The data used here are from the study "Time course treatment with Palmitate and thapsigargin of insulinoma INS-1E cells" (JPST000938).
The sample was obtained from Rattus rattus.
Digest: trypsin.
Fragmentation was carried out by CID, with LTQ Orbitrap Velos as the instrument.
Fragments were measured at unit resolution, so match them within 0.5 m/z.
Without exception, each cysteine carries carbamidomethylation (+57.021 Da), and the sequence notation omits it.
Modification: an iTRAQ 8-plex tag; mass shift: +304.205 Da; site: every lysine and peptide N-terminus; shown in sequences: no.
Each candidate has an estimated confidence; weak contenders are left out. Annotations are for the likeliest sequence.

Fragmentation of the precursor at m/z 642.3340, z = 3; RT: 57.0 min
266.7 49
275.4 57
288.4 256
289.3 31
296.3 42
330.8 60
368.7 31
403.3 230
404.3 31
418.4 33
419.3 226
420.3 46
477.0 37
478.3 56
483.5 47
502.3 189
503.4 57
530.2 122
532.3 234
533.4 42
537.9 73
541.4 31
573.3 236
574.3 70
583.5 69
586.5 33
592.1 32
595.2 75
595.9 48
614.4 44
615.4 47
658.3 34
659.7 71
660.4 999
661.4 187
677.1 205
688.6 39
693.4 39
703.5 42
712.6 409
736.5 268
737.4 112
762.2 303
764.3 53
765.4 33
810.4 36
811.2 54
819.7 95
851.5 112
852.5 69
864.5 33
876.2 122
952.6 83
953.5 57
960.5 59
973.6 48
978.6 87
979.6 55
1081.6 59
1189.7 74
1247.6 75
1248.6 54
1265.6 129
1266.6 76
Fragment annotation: 288.4 = y2; 403.3 = y3; 502.3 = y4; 573.3 = y5; 736.5 = y6; 851.5 = y7; 952.6 = y8; 477.0 = y8^2; 1081.6 = y9; 541.4 = y9^2; 1265.6 = y11; 419.3 = b1; 660.4 = b3; 973.6 = b6; 537.9 = b7^2; 1189.7 = b8; 677.1 = b9^2; 712.6 = b10^2; 762.2 = b11^2; 819.7 = b12^2; 876.2 = b13^2; 1247.6 = y11-18; 532.3 = b2 or y9-18^2; 404.3 = y3 iso1; 420.3 = b1 iso1; 503.4 = y4 iso1; 574.3 = y5 iso1; 661.4 = b3 iso1; 737.4 = y6 iso1; 852.5 = y7 iso1; 953.5 = y8 iso1; 1248.6 = y11-18 iso1; 1266.6 = y11 iso1
Best candidate: NIQPSETDYAVDIR, probability 0.99
Formula: C76[13C]7H133N22[15N]O29 | Precursor error: -2.2 ppm | Share of listed intensity explained: 77% | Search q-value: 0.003